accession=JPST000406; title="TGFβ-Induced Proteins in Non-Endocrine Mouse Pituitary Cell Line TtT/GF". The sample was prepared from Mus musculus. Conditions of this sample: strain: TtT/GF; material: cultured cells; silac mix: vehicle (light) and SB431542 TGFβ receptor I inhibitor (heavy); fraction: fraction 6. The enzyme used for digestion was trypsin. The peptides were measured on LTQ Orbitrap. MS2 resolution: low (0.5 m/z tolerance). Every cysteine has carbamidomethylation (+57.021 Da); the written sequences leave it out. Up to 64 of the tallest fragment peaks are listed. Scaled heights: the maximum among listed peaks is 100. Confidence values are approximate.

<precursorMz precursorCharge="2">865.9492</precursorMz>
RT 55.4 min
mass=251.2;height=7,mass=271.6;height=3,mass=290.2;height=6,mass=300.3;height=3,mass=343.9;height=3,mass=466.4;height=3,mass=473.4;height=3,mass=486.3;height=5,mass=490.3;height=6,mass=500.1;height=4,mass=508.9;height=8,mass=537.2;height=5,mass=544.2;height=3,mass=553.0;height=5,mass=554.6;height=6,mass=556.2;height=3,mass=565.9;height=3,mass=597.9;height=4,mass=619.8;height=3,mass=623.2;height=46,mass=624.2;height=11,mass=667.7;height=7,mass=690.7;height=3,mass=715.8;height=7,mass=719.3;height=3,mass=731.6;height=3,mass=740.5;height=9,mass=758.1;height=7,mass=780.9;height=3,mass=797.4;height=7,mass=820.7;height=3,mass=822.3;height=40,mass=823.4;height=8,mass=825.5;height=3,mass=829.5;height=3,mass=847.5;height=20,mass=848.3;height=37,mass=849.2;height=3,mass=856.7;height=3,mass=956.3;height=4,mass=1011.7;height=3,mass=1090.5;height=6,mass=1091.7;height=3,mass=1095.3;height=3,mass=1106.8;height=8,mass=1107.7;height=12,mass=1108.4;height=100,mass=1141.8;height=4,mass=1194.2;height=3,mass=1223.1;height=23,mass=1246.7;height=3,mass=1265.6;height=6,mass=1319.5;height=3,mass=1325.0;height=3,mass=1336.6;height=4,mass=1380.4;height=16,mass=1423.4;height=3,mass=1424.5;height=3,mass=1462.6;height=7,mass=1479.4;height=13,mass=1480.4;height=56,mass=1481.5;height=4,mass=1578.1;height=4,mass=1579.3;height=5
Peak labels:
1108.4 → y(10)
1480.4 → y(14)
623.2 → b(6)
1380.4 → b(13)
1479.4 → b(14)
624.2 → b(6) isotope
740.5 → b(14) 2+ or y(14) 2+
251.2 → b(2)
797.4 → y(15) 2+
490.3 → b(5)-H2O
290.2 → b(3)-H2O
1090.5 → y(10)-H2O
1265.6 → b(12)
554.6 → y(10) 2+
537.2 → y(5)
1336.6 → y(12)
1481.5 → y(14) isotope
1319.5 → y(12)-NH3
1095.3 → b(10)
Ranked matches:
1. HIGSIDPTCNVADVVK(+6.02) | 99%
PTMs: a heavy SILAC label on K16 | Molecular formula: C67[13C]6H121N21O25S | Monoisotopic mass: 1729.8764 Da | Precursor mass error: +4.3 ppm | Bonds covered: 9 of 15 | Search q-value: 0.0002 | Protein's organism: Mus musculus | Measured neutral mass: 1729.884 Da